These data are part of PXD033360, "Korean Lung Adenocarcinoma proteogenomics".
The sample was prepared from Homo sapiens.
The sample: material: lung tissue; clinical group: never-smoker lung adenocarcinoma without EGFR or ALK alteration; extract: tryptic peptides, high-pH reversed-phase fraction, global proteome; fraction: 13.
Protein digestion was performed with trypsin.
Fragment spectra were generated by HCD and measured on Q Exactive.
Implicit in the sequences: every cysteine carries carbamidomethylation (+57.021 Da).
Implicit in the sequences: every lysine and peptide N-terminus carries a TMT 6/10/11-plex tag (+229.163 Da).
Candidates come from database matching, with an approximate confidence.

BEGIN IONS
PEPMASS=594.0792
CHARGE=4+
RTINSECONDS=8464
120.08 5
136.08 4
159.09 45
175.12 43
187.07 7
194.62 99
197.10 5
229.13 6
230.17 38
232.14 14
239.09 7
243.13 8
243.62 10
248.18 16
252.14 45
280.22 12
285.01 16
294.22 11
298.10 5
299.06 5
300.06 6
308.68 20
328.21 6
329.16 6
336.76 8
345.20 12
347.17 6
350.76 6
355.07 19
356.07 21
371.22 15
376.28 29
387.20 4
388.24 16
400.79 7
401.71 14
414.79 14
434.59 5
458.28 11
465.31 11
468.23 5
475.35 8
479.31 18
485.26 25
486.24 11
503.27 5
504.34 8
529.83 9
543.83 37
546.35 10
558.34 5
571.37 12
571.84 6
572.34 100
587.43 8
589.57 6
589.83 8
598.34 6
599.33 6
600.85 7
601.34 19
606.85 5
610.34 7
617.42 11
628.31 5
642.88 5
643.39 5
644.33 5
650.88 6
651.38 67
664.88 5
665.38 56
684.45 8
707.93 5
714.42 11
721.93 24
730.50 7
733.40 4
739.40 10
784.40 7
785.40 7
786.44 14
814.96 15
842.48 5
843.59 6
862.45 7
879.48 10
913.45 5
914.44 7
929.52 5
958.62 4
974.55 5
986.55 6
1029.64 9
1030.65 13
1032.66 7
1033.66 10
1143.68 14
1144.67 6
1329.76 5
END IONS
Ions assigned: y1 at 175.12; y3 at 388.24; y3++ at 194.62; y4 at 503.27; y4++ at 252.14; y5++ at 308.68; y7++ at 401.71; y11++ at 644.33; b1 at 587.43; b1++ at 294.22; b2++ at 350.76; b3++ at 414.79; b4++ at 479.31; b5++ at 543.83; b6 at 1143.68; b6++ at 572.34; b7 at 1329.76; b7++ at 665.38; b8++ at 721.93; b9++ at 786.44; b10++ at 814.96; b11++ at 879.48; y3-NH3 at 371.22; y4-H2O at 485.26; y4-NH3++ at 243.62; y5-NH3 at 599.33; y7-H2O at 784.40; y7-NH3 at 785.40; y8-H2O at 913.45; y8-NH3 at 914.44; parent-H2O++++ at 589.57; parent-NH3++++ at 589.83; internal-EG at 187.07; internal-LE at 243.13; internal-N[+0.9840]GR at 329.16; internal-EGWL at 486.24; imm(W) at 159.09; cleaved tag at 230.17
Peptide matches:
* KLQEEGWLEGELN[+0.9840]GRR (prob. 99%)
Mods: deamidation on N13
Calculated mass: 2372.2854 Da
Mass error: +1.0 ppm
Matched intensity: 58%
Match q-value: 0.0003
Protein's organism: Homo sapiens